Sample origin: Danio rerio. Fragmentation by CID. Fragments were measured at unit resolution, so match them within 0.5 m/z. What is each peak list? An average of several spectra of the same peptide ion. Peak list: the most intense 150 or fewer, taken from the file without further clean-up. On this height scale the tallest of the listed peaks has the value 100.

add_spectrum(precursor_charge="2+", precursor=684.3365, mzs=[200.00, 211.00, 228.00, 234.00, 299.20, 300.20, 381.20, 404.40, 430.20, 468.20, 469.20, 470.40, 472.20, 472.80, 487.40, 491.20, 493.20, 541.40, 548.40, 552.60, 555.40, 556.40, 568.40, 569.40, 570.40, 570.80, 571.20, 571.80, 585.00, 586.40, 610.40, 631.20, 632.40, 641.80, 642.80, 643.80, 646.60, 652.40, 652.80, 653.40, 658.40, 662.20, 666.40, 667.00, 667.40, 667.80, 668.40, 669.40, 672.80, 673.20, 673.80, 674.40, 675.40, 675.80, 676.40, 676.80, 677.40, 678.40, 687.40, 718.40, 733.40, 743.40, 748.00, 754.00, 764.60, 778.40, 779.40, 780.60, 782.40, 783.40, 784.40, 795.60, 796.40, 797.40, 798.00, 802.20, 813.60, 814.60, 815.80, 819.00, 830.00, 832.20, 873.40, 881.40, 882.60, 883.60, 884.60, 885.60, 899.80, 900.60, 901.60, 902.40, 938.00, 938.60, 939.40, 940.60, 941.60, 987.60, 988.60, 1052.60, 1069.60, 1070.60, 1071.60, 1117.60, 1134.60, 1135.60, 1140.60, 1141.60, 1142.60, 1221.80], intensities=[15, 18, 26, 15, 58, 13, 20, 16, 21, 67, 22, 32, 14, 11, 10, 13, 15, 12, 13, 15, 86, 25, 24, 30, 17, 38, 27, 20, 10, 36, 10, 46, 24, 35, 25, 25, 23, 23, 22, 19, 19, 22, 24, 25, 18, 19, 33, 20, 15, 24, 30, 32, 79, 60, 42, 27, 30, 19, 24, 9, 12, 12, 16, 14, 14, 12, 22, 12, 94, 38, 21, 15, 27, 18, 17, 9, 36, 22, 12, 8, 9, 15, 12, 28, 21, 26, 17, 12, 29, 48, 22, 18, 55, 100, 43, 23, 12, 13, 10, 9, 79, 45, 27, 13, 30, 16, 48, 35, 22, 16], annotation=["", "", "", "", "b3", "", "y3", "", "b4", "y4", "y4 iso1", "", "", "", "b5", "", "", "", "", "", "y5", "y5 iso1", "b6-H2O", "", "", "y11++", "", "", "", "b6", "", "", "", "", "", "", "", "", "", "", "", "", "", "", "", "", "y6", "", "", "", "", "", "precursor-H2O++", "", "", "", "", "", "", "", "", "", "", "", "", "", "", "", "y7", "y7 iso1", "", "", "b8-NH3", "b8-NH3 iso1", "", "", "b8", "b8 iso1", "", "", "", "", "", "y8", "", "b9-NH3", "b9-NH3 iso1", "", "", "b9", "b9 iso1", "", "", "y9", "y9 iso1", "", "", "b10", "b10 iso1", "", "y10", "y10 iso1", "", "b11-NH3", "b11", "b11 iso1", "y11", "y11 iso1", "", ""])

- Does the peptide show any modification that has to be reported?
  Modified: yes (oxidation on M11).

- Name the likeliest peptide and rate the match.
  {"NLAMGVNLSSM(ox)SK": "99%"}

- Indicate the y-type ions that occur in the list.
  y3, y4, y5, y6, y7, y8, y9, y10 and y11.